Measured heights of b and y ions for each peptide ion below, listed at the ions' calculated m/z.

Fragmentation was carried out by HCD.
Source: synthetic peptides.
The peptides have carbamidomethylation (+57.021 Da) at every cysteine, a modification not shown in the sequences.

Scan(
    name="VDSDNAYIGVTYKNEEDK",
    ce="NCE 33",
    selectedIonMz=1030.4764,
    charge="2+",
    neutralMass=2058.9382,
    moz=[147.113, 215.103, 262.140, 302.135, 391.182, 417.162, 520.225, 531.205, 591.786, 602.242, 634.268, 648.328, 729.859, 762.363, 765.305, 822.399, 878.389, 879.913, 923.429, 925.426, 980.942, 1026.474, 1125.542, 1182.564, 1295.648, 1458.711, 1529.748, 1643.791],
    rel_int=[75, 101, 155, 24, 56, 55, 69, 78, 23, 243, 319, 17, 19, 204, 129, 60, 55, 19, 102, 211, 54, 430, 130, 999, 416, 218, 53, 21],
    ann=["y1", "b2", "y2", "b3", "y3", "b4", "y4", "b5", "y10++", "b6", "y5", "y11++", "y12++", "y6", "b7", "y14++", "b8", "y15++", "y16++", "y7", "y17++", "y8", "y9", "y10", "y11", "y12", "y13", "y14"]
)

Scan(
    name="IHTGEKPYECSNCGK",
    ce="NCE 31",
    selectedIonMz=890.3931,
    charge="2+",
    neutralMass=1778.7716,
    moz=[147.113, 204.134, 251.150, 352.198, 364.165, 409.219, 478.208, 538.262, 565.240, 621.766, 666.357, 686.287, 708.814, 714.798, 725.271, 763.410, 765.322, 788.830, 817.340, 833.851, 854.313, 926.473, 1017.376, 1055.516, 1114.429, 1215.546, 1242.524, 1302.578, 1371.567, 1416.621, 1428.588, 1529.636],
    rel_int=[24, 87, 839, 285, 176, 44, 83, 238, 102, 27, 243, 16, 50, 45, 182, 24, 510, 54, 55, 559, 87, 56, 61, 89, 999, 35, 205, 19, 67, 82, 307, 523],
    ann=["y1", "y2", "b2", "b3", "y3", "b4", "y4", "b5", "y5", "y10++", "b6", "y11++", "b12++", "y12++", "y6", "b7", "y13++", "b13++", "b14++", "y14++", "y7", "b8", "y8", "b9", "y9", "b10", "y10", "b11", "y11", "b12", "y12", "y13"]
)

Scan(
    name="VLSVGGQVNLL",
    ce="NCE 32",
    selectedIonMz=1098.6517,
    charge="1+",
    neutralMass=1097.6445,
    moz=[213.160, 245.186, 300.192, 359.229, 399.260, 456.282, 458.297, 513.303, 586.356, 641.362, 740.430, 799.467, 854.473, 886.499, 967.557],
    rel_int=[572, 124, 679, 101, 197, 217, 95, 178, 65, 999, 480, 82, 259, 57, 376],
    ann=["b2", "y2", "b3", "y3", "b4", "b5", "y4", "b6", "y5", "b7", "b8", "y8", "b9", "y9", "b10"]
)

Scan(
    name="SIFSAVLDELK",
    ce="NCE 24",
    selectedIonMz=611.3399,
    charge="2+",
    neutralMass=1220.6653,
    moz=[147.113, 201.123, 260.197, 348.192, 394.232, 435.224, 504.266, 506.261, 511.282, 605.329, 617.350, 716.419, 787.456, 874.488, 1021.556],
    rel_int=[40, 490, 50, 136, 17, 70, 78, 37, 529, 28, 227, 400, 400, 579, 999],
    ann=["y1", "b2", "y2", "b3", "y7++", "b4", "y4", "b5", "y9++", "b6", "y5", "y6", "y7", "y8", "y9"]
)

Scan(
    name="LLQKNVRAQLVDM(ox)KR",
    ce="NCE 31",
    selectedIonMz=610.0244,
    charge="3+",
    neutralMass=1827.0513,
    moz=[175.119, 227.175, 355.234, 450.249, 616.351, 673.372, 689.912, 737.420, 801.449],
    rel_int=[230, 223, 75, 75, 96, 344, 75, 691, 999],
    ann=["y1", "b2", "b3", "y3", "y10++", "y11++", "b12++", "y12++", "y13++"]
)

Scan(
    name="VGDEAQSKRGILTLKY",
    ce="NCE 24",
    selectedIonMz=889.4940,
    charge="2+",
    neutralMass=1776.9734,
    moz=[272.124, 310.176, 401.167, 423.260, 472.204, 524.308, 600.262, 627.844, 637.392, 653.896, 678.367, 689.414, 734.910, 753.936, 798.957, 807.497, 811.449, 815.389, 839.960, 963.599, 971.490, 1091.693, 1141.596, 1178.726, 1254.680, 1306.784, 1355.728, 1468.812],
    rel_int=[10, 108, 8, 35, 12, 49, 8, 21, 29, 13, 52, 50, 215, 159, 999, 47, 24, 12, 21, 23, 17, 14, 34, 18, 55, 9, 15, 50],
    ann=["b3", "y2", "b4", "y3", "b5", "y4", "b6", "b12++", "y5", "y11++", "b13++", "y12++", "b14++", "y13++", "b15++", "y7", "y14++", "b8", "y15++", "y8", "b9", "y9", "b11", "y10", "b12", "y11", "b13", "b14"]
)

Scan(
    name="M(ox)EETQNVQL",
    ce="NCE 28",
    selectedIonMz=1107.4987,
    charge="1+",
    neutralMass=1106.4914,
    moz=[260.160, 277.085, 359.229, 406.128, 473.272, 507.176, 601.330, 635.234, 749.277, 848.345, 976.404],
    rel_int=[100, 251, 31, 352, 40, 253, 64, 294, 465, 999, 116],
    ann=["y2", "b2", "y3", "b3", "y4", "b4", "y5", "b5", "b6", "b7", "b8"]
)

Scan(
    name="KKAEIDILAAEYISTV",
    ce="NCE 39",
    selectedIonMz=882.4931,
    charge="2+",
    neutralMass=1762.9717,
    moz=[118.086, 219.134, 257.197, 306.166, 328.234, 456.282, 457.277, 491.800, 527.319, 570.361, 591.840, 673.372, 685.388, 798.472, 818.446, 911.556, 982.593, 1053.630, 1182.673, 1345.736],
    rel_int=[264, 999, 327, 139, 189, 232, 257, 353, 244, 482, 181, 70, 714, 809, 55, 582, 499, 402, 752, 217],
    ann=["y1", "y2", "b2", "y3", "b3", "b8++", "b4", "b9++", "b10++", "b5", "b11++", "b12++", "b6", "b7", "y15++", "b8", "b9", "b10", "b11", "b12"]
)